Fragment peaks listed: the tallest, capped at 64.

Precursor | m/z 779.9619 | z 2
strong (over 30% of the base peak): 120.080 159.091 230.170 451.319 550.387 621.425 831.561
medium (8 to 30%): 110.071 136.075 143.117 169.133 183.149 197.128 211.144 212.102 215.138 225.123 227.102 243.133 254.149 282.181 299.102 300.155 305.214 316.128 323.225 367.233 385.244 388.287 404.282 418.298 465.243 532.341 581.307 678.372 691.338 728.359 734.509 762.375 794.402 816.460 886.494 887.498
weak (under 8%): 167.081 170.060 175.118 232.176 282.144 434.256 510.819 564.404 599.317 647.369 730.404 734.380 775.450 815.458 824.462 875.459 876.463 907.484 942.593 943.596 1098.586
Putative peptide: ELGIWEPLAVK[+304.2071] (confidence 99%)
Theoretical neutral mass: 1557.9091 Da
Cleavages seen: 8 of 10
Protein: T-complex protein 1 subunit gamma (Cct3, P80318)
Residues: 492-502
Neutral mass: 1557.909 Da
Order not shown by the fragments: E1-L2, I4-W5
Peak labels: immonium W 159.091; int. PL-CO 183.149; int. PL 211.144; a2+ 215.138; b2-H2O+ 225.123; int. EP 227.102; b2+ 243.133; b3-H2O+ 282.144; int. PLA 282.181; b3+ 300.155; whole tag 305.214; int. WE 316.128; y1+ 451.319; y2+ 550.387; b5-H2O+ 581.307; b5+ 599.317; y3+ 621.425; b6+ 728.359; y4+ 734.509; y5+ 831.561; y6-H2O+ 942.593; y6-H2O+ iso1 943.596

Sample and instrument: Organism: Mus musculus. The sample: material: chondrocytes; extract: total protein (unenriched); fraction: 04. Digestion of the proteins employed trypsin. Tandem mass spectra were obtained on Orbitrap Fusion Lumos.